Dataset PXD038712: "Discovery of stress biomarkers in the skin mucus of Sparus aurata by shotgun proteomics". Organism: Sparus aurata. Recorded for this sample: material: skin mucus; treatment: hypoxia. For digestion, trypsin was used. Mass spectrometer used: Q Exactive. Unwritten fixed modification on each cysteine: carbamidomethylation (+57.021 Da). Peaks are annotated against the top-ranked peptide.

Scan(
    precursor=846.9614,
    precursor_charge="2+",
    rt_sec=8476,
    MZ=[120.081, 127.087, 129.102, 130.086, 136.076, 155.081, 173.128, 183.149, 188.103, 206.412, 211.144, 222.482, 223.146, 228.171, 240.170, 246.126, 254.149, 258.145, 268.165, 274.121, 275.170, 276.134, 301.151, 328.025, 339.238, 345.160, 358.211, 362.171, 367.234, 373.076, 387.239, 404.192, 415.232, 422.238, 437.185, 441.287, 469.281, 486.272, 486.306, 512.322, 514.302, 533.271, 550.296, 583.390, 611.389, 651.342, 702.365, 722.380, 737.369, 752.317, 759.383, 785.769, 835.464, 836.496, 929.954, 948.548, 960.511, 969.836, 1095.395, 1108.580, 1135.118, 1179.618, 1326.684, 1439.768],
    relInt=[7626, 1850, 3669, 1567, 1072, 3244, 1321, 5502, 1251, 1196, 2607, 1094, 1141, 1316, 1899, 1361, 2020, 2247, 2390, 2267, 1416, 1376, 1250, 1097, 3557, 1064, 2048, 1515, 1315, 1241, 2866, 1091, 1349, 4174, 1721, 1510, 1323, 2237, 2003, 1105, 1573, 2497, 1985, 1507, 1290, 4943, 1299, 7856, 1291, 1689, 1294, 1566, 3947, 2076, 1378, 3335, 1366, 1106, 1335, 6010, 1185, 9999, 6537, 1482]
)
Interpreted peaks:
1179.62 → y10
722.38 → y6
120.08 → Imm-F
1326.68 → y11
1108.58 → y9
183.15 → internal PL-CO
651.34 → y5
422.24 → y3
835.46 → y7
129.10 → a2
339.24 → a4
948.55 → y8
155.08 → internal GP
211.14 → internal PL
533.27 → y4-NH3
268.17 → internal GPL
274.12 → internal CL
258.15 → y2-NH3
358.21 → internal PLF
254.15 → b3
486.31 → a5
550.30 → y4
127.09 → internal GP-CO
514.30 → b5
130.09 → y1-NH3
1439.77 → y12
275.17 → y2
276.13 → internal QF
246.13 → internal CL-CO
415.23 → internal GPLF
367.23 → b4
702.37 → internal PLFACL
301.15 → internal ATQ
404.19 → internal QFQ
345.16 → internal ACL
Match: VGPLFACLIATQFQK
P(correct): 99%
Mods: only the fixed ones
Theoretical neutral mass: 1691.9069 Da
Error: +0.8 ppm
Species: Sparus aurata
Order taken from the database: V1-P3, Q14-K15